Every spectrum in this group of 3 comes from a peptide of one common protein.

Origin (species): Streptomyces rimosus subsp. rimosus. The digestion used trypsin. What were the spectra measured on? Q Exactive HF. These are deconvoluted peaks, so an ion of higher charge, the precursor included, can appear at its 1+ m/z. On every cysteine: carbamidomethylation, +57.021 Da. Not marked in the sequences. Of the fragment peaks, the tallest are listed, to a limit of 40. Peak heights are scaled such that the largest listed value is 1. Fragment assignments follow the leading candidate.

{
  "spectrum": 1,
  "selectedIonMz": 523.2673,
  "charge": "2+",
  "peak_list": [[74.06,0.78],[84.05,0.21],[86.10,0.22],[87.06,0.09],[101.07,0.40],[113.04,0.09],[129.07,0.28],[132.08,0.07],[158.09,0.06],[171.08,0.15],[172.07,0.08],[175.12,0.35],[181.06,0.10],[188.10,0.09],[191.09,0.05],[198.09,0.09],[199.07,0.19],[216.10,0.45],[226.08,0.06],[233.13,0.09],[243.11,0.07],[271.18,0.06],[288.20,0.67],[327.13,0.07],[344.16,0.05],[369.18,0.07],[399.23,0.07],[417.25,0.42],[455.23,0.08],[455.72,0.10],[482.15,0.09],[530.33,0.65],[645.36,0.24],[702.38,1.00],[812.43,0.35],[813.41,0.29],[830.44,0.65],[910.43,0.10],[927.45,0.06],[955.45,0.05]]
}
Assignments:
- a1+, 74.06
- imm E-H2O, 84.05
- imm L/I, 86.10
- imm N, 87.06
- imm Q, 101.07
- y1-NH3+, 158.09
- y1+, 175.12
- a2+, 188.10
- b2-H2O+, 198.09
- b2-NH3+, 199.07
- b2+, 216.10
- internal NQ, 243.11
- y2-NH3+, 271.18
- y2+, 288.20
- b3-NH3+, 327.13
- b3+, 344.16
- y3-H2O+, 399.23
- y3+, 417.25
- y4+, 530.33
- y5+, 645.36
- y6+, 702.38
- y7-H2O+, 812.43
- y7-NH3+, 813.41
- y7+, 830.44
- y8-NH3+, 927.45
Best match: TNQGDIEIR [almost certain, 99%]

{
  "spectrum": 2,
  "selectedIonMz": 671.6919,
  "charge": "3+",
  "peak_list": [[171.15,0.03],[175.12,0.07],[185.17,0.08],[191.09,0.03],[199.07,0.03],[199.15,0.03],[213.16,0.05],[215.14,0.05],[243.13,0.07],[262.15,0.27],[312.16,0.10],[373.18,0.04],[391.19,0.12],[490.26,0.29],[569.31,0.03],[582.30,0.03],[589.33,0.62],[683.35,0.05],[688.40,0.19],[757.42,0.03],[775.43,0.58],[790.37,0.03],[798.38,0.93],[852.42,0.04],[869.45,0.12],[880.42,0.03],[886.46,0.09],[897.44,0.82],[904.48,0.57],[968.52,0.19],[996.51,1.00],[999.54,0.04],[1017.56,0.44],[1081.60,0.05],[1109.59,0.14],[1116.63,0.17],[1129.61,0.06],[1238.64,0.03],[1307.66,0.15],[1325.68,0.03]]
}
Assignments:
- internal VV-CO, 171.15
- y1+, 175.12
- internal VI-CO, 185.17
- b2-H2O+, 199.07
- internal VV, 199.15
- internal VI, 213.16
- internal IE-CO, 215.14
- internal IE, 243.13
- y2+, 262.15
- b3+, 373.18
- y3+, 391.19
- y4+, 490.26
- b5+, 569.31
- y5+, 589.33
- b6+, 683.35
- y6+, 688.40
- y7-H2O+, 757.42
- y7+, 775.43
- b7+, 798.38
- a8+, 869.45
- b8-NH3+, 880.42
- y8-H2O+, 886.46
- b8+, 897.44
- y8+, 904.48
- a9+, 968.52
- b9+, 996.51
- y9-H2O+, 999.54
- y9+, 1017.56
- a10+, 1081.60
- b10+, 1109.59
- y10+, 1116.63
- b11+, 1238.64
- b12-H2O+, 1307.66
- b12+, 1325.68
Best match: TDRPVNDVVIESVVVESR [almost certain, 99%]

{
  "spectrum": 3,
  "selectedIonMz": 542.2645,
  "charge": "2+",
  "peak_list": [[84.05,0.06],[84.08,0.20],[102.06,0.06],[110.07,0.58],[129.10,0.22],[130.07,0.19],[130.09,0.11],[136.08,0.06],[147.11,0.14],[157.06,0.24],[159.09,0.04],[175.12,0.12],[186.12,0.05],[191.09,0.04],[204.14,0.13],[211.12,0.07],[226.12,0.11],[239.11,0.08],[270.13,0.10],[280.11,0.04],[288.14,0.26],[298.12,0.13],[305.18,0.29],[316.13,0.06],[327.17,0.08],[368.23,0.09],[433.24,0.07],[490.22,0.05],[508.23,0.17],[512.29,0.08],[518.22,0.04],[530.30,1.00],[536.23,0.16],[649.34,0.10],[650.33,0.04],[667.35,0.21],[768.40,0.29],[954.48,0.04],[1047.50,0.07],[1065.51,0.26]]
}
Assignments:
- imm E-H2O, 84.05
- imm K-NH3, 84.08
- a1+, 102.06
- imm H, 110.07
- y1-H2O+, 129.10
- y1-NH3+, 130.09
- y1+, 147.11
- imm W, 159.09
- y2-H2O+, 186.12
- y2+, 204.14
- internal TH-CO, 211.12
- internal PQ, 226.12
- internal TH, 239.11
- a2+, 288.14
- b2-H2O+, 298.12
- y3+, 305.18
- b2+, 316.13
- internal PQT, 327.17
- y4+, 433.24
- y5-H2O+, 512.29
- y5+, 530.30
- b4-H2O+, 536.23
- y6-H2O+, 649.34
- y6-NH3+, 650.33
- y6+, 667.35
- y7+, 768.40
- y8+, 954.48
Best match: EWTHPQTGK [almost certain, 99%]

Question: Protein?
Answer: Peptidyl-prolyl cis-trans isomerase (cypB, A0ABY3Z7H8).

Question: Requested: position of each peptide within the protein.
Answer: TNQGDIEIR (11-19), EWTHPQTGK (41-49), TDRPVNDVVIESVVVESR (158-175).

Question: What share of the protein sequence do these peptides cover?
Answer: The coverage comes to 36 of 175 residues, or 21%.